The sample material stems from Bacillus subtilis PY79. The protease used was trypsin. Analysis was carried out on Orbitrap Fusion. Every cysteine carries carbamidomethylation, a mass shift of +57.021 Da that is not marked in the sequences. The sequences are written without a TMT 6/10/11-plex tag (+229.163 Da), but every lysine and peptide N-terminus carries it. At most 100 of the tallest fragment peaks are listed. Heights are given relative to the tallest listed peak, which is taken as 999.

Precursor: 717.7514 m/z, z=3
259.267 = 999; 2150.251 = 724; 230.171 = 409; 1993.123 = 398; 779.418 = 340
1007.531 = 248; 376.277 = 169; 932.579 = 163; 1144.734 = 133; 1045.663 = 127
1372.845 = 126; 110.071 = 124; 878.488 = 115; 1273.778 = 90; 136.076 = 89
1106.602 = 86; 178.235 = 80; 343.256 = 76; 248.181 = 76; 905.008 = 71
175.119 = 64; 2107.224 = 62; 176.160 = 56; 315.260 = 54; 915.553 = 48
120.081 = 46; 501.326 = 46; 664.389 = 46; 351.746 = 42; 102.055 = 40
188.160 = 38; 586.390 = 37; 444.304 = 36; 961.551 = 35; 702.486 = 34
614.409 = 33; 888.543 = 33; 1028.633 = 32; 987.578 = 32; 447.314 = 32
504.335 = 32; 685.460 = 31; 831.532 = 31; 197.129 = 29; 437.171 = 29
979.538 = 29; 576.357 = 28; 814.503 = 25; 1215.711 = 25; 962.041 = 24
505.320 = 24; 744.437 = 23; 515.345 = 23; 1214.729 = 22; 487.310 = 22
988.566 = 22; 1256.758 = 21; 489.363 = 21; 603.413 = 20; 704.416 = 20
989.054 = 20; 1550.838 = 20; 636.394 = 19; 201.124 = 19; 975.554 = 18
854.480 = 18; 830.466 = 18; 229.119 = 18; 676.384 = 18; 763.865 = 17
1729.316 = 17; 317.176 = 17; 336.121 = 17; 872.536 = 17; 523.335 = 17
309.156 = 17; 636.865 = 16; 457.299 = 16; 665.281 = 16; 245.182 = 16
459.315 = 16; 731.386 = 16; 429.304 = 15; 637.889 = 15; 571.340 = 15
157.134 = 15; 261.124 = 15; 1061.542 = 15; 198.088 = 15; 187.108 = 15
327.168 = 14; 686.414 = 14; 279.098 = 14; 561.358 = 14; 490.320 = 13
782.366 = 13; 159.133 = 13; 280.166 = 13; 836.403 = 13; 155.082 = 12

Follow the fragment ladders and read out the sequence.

For precursor m/z 717.7514 and charge 3+: neutral mass 2150.232 Da.

The y ions, taken from the C-terminus, build up from water plus a proton (19.018):
y1 175.119: +156.101 = R
y3 603.413: +428.294 = possibly A + K(+229.16) (order not shown)
y4 702.486: +99.073 = V
y5 831.532: +129.046 = E
y6 932.579: +101.047 = T
y7 1045.663: +113.084 = L/I
y8 1144.734: +99.071 = V
y9 1273.778: +129.044 = E
y10 1372.845: +99.067 = V
From the last y ion to the intact peptide (MH+): 778.39 = an unread stretch

b series, N-terminal end first, starting from the mass of a proton (1.007):
b1 343.256: +342.249 = L/I with the terminal +229.16
b2 444.304: +101.048 = T
b3 501.326: +57.022 = G
b4 664.389: +163.063 = Y
b5 779.418: +115.029 = D
b6 878.488: +99.070 = V
b7 1007.531: +129.043 = E
b8 1106.602: +99.071 = V

The steps fix LTGYDVEVLTEV(428.294 Da)R, where a mass stands for residues that they leave open. L is written for L/I.

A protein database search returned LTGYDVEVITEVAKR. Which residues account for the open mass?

AK[TMT6plex] weighs 428.295, for the gap of 428.294.
Total: 2150.235 Da calculated, 2150.232 Da from the precursor.

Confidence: 99%
Peaks accounted for:
imm. E: 102.055
imm. Y: 136.076
y1: 175.119
tag ion: 230.171
a1: 315.260
internal GYD: 336.121
b1: 343.256
y4(2+): 351.746
internal TGYD: 437.171
b2: 444.304
b3: 501.326
y7(2+): 523.335
y3-NH3: 586.390
y3: 603.413
a4: 636.394
b4: 664.389
y4-NH3: 685.460
y4: 702.486
y11(2+): 744.437
b5: 779.418
y5-NH3: 814.503
y5: 831.532
y13(2+): 854.480
b6: 878.488
y14(2+): 905.008
y6-NH3: 915.553
y6: 932.579
a7: 979.538
b7: 1007.531
y7-NH3: 1028.633
y7: 1045.663
b8: 1106.602
y8: 1144.734
y9-NH3: 1256.758
y9: 1273.778
y10: 1372.845